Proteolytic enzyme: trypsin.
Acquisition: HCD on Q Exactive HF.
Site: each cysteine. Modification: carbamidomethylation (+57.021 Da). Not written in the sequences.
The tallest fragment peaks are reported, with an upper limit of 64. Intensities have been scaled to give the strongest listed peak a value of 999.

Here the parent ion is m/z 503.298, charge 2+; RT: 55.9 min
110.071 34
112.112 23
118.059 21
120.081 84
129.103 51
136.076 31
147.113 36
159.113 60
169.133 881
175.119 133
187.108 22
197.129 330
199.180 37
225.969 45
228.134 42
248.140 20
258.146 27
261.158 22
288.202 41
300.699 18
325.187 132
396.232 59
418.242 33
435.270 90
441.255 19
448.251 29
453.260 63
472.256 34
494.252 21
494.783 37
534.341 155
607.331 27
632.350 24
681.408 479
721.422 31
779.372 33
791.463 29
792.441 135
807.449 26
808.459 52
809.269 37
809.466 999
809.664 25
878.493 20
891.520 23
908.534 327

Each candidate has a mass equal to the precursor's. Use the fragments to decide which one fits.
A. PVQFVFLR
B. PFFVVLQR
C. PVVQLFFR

Option A. The matched b and y ions number 10 for A, 2 for B and 4 for C.

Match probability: 0.99
Peak assignments: y6 (809.466), a2 (169.133), y5 (681.408), b2 (197.129), y7 (908.534), y4 (534.341), y6-NH3 (792.441), y1 (175.119), b3 (325.187), y3 (435.270), F immonium (120.081), int(VQ) (228.134), y2 (288.202), prec-NH3++ (494.783), b4 (472.256), y3-NH3 (418.242), int(FL) (261.158)